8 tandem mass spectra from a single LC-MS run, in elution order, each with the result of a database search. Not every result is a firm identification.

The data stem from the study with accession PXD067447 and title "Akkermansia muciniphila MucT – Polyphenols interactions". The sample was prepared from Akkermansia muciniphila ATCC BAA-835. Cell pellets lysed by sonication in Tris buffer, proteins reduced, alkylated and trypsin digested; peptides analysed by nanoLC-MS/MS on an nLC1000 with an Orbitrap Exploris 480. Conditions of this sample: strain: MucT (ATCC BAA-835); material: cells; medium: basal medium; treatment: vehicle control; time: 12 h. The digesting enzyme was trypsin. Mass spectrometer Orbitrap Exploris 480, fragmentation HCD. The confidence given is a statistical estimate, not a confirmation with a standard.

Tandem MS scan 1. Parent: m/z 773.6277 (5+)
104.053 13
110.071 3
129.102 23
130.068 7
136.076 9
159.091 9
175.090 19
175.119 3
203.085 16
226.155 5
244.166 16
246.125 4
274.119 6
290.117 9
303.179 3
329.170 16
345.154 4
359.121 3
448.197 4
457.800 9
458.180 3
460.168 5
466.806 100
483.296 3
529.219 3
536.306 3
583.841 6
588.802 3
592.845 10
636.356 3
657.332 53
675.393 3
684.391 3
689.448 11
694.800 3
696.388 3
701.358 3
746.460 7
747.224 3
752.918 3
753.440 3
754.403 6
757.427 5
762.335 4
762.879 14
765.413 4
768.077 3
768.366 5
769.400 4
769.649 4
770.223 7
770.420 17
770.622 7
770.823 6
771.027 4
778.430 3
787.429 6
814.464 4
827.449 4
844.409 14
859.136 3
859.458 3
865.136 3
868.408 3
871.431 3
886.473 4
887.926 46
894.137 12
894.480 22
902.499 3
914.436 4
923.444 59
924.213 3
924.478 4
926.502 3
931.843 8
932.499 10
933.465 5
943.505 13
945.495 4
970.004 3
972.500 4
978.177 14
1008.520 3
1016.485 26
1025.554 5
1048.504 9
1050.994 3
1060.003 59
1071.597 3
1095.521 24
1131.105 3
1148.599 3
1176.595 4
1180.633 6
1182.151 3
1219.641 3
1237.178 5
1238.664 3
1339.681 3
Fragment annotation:
- y8++, 466.806
- y1-H2O+, 129.102
- precursor-NH3^5 isotope, 770.420
- y2+, 244.166
- b25+++, 978.177
- imm(M), 104.053
- b8+, 943.505
- y23+++, 894.137
- internal-PRPLPK, 689.448
- b10++, 592.845
- imm(Y), 136.076
- y24+++, 931.843
- precursor-NH3^5, 770.223
- precursor-NH3^5 2nd isotope, 770.622
- b20+++, 787.429
- b19+++, 754.403
- precursor-NH3^5 3rd isotope, 770.823
- b20++, 1180.633
- b10-H2O++, 583.841
- b21++, 1237.178
- y2-H2O+, 226.155
- b17++, 1025.554
- internal-TQDD, 460.168
- b7+, 814.464
- y21+++, 827.449
- b19++, 1131.105
- b9+, 1071.597
- b9++, 536.306
- b11++, 636.356
- y22+++, 865.136
- y12++, 696.388
- b12-NH3++, 684.391
- internal-QDD, 359.121
Candidates:
  MQVRVSLEKLSLYMRQSPNVLTQDDPRPLPKPK (90%)

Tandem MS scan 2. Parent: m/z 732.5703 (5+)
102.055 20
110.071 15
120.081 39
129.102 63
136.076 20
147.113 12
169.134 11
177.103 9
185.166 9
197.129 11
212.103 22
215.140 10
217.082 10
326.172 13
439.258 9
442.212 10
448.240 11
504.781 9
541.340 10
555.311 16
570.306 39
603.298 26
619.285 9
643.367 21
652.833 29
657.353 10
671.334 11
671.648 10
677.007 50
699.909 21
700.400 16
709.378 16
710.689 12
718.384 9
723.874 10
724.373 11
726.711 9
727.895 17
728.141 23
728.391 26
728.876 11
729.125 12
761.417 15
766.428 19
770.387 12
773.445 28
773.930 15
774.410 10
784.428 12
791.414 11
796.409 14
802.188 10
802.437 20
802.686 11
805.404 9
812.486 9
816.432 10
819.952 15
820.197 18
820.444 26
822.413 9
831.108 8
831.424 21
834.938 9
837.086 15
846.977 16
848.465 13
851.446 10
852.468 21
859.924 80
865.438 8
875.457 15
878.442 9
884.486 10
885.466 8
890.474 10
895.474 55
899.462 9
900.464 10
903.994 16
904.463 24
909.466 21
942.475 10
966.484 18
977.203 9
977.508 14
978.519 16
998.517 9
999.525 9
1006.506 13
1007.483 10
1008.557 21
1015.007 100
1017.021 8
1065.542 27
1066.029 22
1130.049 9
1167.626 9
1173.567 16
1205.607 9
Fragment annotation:
- y18++, 1015.007
- y15++, 859.924
- y1-H2O+, 129.102
- b9+, 895.474
- y18+++, 677.007
- imm(F), 120.081
- b6+, 570.306
- y11++, 652.833
- y19++, 1065.542
- y10++, 603.298
- internal-PN, 212.103
- b10+, 1008.557
- y16++, 909.466
- y14++, 831.424
- imm(E), 102.055
- b8+, 766.428
- y17++, 966.484
- y12++, 709.378
- y21++, 1173.567
- b11++, 555.311
- internal-PVE, 326.172
- y18-NH3++, 1006.506
- y19+++, 710.689
- y1+, 147.113
- b9++, 448.240
- internal-PV-CO, 169.134
- internal-PV, 197.129
- internal-IT, 215.140
- internal-SE, 217.082
- b13++, 657.353
- y16-H2O++, 900.464
- internal-PVEI, 439.258
- y14-H2O++, 822.413
- y20++, 1130.049
- b10++, 504.781
- b9-NH3+, 878.442
- y10+, 1205.607
Candidates:
  KVGPGMPVEITGFSETPNVGDELVEMENERAAKK (99%)

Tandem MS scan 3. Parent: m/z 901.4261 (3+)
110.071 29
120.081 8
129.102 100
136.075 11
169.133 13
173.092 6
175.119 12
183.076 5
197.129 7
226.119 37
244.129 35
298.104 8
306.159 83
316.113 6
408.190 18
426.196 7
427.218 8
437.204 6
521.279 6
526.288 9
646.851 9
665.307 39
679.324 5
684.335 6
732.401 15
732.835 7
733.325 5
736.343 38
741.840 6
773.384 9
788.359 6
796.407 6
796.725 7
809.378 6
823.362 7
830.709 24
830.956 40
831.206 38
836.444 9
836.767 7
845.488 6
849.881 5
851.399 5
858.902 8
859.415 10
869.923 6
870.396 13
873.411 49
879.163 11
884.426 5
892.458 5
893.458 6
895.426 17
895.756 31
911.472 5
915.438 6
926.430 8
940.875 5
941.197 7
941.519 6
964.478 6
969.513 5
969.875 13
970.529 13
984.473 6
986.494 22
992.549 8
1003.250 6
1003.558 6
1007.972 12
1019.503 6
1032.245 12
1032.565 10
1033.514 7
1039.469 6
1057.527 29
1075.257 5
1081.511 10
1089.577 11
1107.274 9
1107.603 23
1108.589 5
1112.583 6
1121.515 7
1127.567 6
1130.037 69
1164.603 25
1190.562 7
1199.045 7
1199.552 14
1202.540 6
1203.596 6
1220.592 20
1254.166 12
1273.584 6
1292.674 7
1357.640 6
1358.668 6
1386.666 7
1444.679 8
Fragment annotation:
- y2+, 306.159
- y18++, 1130.037
- y7+, 873.411
- y5+, 665.307
- y6+, 736.343
- internal-DK, 244.129
- precursor-NH3+++, 895.756
- y9+, 1057.527
- imm(H), 110.071
- y8+, 986.494
- y10+, 1220.592
- internal-PFY, 408.190
- precursor-H2O+++, 895.426
- b20++ isotope, 1199.552
- y1+, 175.119
- y16++, 1007.972
- imm(Y), 136.075
- y17++, 1081.511
- b3-H2O+, 298.104
- b14++, 858.902
- y15++, 926.430
- y12+, 1444.679
- imm(F), 120.081
- y18-NH3++, 1121.515
- b12-H2O++, 732.835
- b20-NH3++, 1190.562
- b13++, 823.362
- b20++, 1199.045
- b7++, 426.196
- y11+, 1357.640
- b8+, 964.478
- b12++, 741.840
- b15++, 915.438
- y13++, 788.359
- internal-PFYL, 521.279
- b3+, 316.113
- y7++, 437.204
- a2+, 173.092
- internal-PFYLY, 684.335
- b2-H2O+, 183.076
- b14-H2O++, 849.881
- b12-NH3++, 733.325
- b7+, 851.399
- y11++, 679.324
Candidates:
  EADKPFYLYMSHYAIHAPFDMR (99%)

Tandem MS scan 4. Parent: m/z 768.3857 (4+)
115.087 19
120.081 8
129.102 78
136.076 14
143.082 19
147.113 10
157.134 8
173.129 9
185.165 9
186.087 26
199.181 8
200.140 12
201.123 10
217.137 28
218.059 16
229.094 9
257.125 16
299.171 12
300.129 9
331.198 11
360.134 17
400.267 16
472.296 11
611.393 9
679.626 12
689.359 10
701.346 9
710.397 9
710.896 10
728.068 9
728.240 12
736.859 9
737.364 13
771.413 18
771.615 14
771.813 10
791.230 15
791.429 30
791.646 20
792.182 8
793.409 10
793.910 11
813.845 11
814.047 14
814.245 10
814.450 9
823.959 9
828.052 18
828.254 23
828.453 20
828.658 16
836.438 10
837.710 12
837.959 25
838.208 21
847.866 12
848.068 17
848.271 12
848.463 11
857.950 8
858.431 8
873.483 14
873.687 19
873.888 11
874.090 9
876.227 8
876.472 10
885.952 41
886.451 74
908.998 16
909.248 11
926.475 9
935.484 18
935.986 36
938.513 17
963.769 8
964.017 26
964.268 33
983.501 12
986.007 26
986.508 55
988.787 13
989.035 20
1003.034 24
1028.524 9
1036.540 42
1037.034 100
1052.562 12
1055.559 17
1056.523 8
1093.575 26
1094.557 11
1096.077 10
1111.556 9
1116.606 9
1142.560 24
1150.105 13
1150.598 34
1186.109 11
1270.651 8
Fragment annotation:
- y18++ isotope, 1037.034
- y15++ isotope, 886.451
- y17++ isotope, 986.508
- y18++, 1036.540
- y15++, 885.952
- y16++ isotope, 935.986
- y20++ isotope, 1150.598
- y17++, 986.007
- y9+, 1142.560
- a2+, 115.087
- b2+, 143.082
- y16++, 935.484
- b4+, 360.134
- b3+, 257.125
- imm(Y), 136.076
- y20++, 1150.105
- y12++ isotope, 737.364
- y13++ isotope, 793.910
- y13++, 793.409
- y11++, 701.346
- y5+, 710.397
- y12++, 736.859
- y7+, 926.475
- y10+, 1270.651
Candidates:
  AANCLNNANITTVGQLAMKSESEMLKYR (99%)

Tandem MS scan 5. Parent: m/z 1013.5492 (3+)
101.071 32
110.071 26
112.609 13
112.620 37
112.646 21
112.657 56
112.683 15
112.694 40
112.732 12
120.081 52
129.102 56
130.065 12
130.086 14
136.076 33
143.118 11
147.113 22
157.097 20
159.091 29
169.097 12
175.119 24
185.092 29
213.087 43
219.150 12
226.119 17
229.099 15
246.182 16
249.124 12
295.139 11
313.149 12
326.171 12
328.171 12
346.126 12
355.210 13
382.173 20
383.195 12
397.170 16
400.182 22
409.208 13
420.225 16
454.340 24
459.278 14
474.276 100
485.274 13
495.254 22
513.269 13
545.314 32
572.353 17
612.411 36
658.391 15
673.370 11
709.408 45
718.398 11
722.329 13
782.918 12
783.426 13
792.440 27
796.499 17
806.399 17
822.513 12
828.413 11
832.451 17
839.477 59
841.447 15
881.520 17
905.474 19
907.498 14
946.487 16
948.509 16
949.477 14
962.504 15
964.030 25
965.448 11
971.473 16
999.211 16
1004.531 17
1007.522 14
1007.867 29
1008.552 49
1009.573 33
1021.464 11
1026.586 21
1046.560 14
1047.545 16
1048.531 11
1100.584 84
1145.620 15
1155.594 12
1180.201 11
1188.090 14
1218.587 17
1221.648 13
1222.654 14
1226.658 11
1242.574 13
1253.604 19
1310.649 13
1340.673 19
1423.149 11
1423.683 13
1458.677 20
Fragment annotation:
- y20++, 1100.584
- b8+, 839.477
- a2+, 129.102
- imm(Y), 136.076
- imm(Q), 101.071
- precursor-NH3+++, 1007.867
- imm(W), 159.091
- y14++, 792.440
- y1+, 175.119
- b2+, 157.097
- y14-H2O++, 783.426
Candidates:
  GVIVRAQDGYGLPEWIRISIGTPAENAR (60%)
Another precursor seems to contribute: SPQSLYSEEIATMEGGHEELYNQNDAEGFIHLNGLR, 4+, precursor 1012.97. Ions: b2+ 185.092, b3+ 313.149, b4+ 400.182, b5+ 513.269, y5+ 572.353, y6+ 709.408, y9+ 1026.586

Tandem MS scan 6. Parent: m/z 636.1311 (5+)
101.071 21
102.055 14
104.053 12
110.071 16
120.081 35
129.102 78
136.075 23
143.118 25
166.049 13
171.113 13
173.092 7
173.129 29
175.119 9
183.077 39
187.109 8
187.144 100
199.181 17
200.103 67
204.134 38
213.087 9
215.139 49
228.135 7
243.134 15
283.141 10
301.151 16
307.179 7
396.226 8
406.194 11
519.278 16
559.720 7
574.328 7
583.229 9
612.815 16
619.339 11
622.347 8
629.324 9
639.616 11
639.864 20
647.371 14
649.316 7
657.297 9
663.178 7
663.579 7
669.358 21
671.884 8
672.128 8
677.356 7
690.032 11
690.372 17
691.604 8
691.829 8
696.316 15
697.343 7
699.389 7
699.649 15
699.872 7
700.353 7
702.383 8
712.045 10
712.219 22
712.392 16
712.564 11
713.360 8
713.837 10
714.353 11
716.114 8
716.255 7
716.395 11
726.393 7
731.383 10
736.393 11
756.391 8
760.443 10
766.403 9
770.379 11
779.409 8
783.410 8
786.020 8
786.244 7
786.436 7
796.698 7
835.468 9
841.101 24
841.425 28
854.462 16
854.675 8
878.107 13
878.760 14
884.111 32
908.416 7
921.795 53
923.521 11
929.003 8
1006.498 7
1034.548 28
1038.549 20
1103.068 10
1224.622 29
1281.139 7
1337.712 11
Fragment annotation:
- y1-H2O+, 129.102
- b2+, 200.103
- y23+++, 921.795
- b2-NH3+, 183.077
- y2+, 204.134
- y22+++, 884.111
- y10+, 1224.622
- y17++, 1034.548
- y21+++, 841.101
- imm(Y), 136.075
- y11++, 669.358
- imm(Q), 101.071
- y9+, 1038.549
- y17+++ isotope, 690.372
- b3+, 301.151
- imm(H), 110.071
- y5+, 519.278
- y10++, 612.815
- imm(E), 102.055
- y6+, 647.371
- y15+++, 619.339
- y8+, 923.521
- y17+++, 690.032
- y11+, 1337.712
- y4+, 406.194
- b3-H2O+, 283.141
- y18++, 1103.068
- y2-NH3+, 187.109
- b4-H2O+, 396.226
Candidates:
  AQTIIENCVHPDYKNILWDYLKLSDGK (99%)

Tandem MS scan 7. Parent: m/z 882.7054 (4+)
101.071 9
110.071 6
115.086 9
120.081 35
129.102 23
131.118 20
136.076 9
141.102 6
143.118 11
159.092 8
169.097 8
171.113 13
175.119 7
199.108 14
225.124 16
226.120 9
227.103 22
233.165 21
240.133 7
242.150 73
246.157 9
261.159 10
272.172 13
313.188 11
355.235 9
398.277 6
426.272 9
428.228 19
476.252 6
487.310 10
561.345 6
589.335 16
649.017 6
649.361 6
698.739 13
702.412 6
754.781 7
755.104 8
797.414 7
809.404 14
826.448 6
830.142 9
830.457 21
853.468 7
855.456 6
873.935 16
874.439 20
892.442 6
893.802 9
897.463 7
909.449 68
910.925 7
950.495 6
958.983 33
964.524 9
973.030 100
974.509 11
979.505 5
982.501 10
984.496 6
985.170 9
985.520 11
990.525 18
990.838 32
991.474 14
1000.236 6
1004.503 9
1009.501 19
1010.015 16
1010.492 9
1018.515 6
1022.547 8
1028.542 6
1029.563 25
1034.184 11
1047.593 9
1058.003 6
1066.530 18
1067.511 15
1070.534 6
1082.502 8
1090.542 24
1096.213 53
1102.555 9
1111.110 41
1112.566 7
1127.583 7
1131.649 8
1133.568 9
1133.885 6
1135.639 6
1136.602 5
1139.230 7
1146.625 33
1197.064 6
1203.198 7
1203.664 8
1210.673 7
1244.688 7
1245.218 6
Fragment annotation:
- b2+, 242.150
- y17++, 909.449
- y30+++, 1096.213
- y18++, 958.983
- y16++ isotope, 874.439
- y19++, 1009.501
- b3+, 428.228
- y20++, 1066.530
- y16++, 873.935
- b2-NH3+, 225.124
- y15++, 809.404
- y29+++, 1034.184
- imm(Q), 101.071
- b18-NH3++, 1004.503
- y2+, 246.157
- b8+, 1022.547
- imm(W), 159.092
- y1+, 175.119
- b14-H2O++, 797.414
- y23++, 1197.064
- y20-NH3++, 1058.003
- b9+, 1135.639
- b7-NH3+, 892.442
Candidates:
  IQWMPRPIISCANTVAENMGIRTDSPLASEAR (90%)

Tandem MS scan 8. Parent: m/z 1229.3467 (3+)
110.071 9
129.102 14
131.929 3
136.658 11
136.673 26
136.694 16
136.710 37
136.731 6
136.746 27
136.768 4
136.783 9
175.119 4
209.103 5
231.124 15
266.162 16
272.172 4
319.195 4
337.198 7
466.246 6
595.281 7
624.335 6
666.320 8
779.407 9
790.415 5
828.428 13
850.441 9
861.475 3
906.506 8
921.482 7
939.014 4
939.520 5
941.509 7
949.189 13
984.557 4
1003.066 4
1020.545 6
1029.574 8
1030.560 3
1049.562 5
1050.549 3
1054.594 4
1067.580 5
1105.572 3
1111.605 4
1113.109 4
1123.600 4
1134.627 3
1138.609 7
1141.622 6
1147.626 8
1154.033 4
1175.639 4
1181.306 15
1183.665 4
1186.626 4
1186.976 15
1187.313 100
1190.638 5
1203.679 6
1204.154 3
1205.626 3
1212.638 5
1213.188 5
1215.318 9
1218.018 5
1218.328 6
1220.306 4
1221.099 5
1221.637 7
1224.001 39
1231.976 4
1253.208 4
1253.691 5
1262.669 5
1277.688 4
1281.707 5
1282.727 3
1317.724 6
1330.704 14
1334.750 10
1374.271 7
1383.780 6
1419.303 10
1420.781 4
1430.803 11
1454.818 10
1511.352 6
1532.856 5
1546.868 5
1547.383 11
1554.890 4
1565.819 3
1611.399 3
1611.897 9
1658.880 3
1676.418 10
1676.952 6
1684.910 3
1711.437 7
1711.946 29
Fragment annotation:
- b2+, 266.162
- y1-H2O+, 129.102
- y8+, 828.428
- b7+, 779.407
- b8+, 850.441
- imm(H), 110.071
- b6+, 666.320
- b9+, 921.482
- b33-NH3++, 1711.437
- b3+, 337.198
- y26-H2O++, 1374.271
- y9+, 941.509
- b5+, 595.281
- y23-H2O++, 1203.679
- b10+, 1020.545
- y6+, 624.335
- b4+, 466.246
- y23++, 1212.638
- y12+, 1281.707
- b12+, 1262.669
- y3+, 319.195
- y34+++, 1186.626
- b27-H2O++, 1420.781
- y10+, 1054.594
- y23-NH3++, 1204.154
Candidates:
  KHAEEALAAVLESIKEGVQESGKVQIIGFGTFATK (90%)